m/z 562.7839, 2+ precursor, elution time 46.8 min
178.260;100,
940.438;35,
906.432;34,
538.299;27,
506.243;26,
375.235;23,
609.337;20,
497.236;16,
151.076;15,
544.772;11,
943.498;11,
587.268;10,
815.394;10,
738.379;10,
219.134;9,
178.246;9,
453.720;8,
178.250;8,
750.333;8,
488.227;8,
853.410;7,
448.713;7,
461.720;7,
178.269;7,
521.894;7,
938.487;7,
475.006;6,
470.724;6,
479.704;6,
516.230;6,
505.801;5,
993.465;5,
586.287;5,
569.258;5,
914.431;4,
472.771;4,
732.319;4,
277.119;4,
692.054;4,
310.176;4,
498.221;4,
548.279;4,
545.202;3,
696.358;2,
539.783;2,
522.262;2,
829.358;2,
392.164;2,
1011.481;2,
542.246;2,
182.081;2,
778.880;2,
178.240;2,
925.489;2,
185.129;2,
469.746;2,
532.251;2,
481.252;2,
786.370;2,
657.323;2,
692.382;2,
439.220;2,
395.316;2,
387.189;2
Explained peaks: 219.134: y2 +SL, 375.235: y3 +R, 538.299: y4 +Y, 609.337: y5 +A, 738.379: y6 +E, 853.410: y7 +D, 940.438: y8 +S, 470.724: y8(2+), 185.129: b2 +AL, 387.189: b4 +SD, 516.230: b5 +E, 587.268: b6 +A, 750.333: b7 +Y, 906.432: b8 +R, 453.720: b8(2+), 993.465: b9 +S, 497.236: b9(2+), 461.720: y8-18(2+), 498.221: b5-18, 569.258: b6-18, 732.319: b7-18, 488.227: b9-18(2+)
Call: ALSDEAYRSL
Conf.: very high
Modified residues: none; Chemical formula: C48H77N13O18; Calculated mass: 1123.5510 Da; Precursor error: +2.0 ppm; Matched intensity: 46%; Bonds covered: 8 of 9; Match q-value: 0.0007; Residues the ladder does not order: A1-L2

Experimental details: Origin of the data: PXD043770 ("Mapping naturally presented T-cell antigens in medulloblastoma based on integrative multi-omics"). Biological source: Homo sapiens. The sample: material: brain tumor tissue; clinical group: medulloblastoma; extract: HLA class I immunoprecipitation (W6/32). Protease digestion: not performed. Instrument = Orbitrap Fusion Lumos; fragmentation = CID.